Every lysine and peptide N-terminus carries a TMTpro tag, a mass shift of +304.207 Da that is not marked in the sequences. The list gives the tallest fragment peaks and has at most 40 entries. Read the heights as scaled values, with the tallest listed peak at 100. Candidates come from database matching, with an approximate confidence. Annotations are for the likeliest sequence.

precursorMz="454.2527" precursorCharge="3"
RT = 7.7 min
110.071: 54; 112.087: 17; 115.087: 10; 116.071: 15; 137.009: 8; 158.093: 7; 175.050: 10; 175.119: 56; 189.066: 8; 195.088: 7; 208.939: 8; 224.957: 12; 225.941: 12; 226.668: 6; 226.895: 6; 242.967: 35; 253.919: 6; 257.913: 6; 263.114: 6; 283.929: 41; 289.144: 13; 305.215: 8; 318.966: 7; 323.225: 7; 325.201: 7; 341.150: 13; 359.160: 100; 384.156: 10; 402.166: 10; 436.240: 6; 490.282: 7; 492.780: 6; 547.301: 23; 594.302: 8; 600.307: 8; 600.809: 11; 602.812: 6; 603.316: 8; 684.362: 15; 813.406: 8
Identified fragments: 175.119 is y1, 110.071 is immonium H, 547.301 is y5, 112.087 is immonium R-NH3, 684.362 is y6, 813.406 is y7, 305.215 is cleaved tag, 490.282 is y4, 158.093 is y1-NH3, 492.780 is b6++, 436.240 is b5++
First choice: SREHGIAMR - 0.99
Mods: only the fixed ones
Calculated mass: 1359.7366 Da
Precursor mass error: -0.2 ppm
Explained intensity: 34%
Backbone bonds with an ion: 6 of 8
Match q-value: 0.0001
Taxon: Homo sapiens

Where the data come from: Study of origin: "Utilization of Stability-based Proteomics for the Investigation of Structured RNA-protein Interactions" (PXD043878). Material from Homo sapiens was analysed. Experimental condition: strain: LNCaP; material: nuclear lysate. Digest: trypsin. Acquisition: HCD on Orbitrap Exploris 480.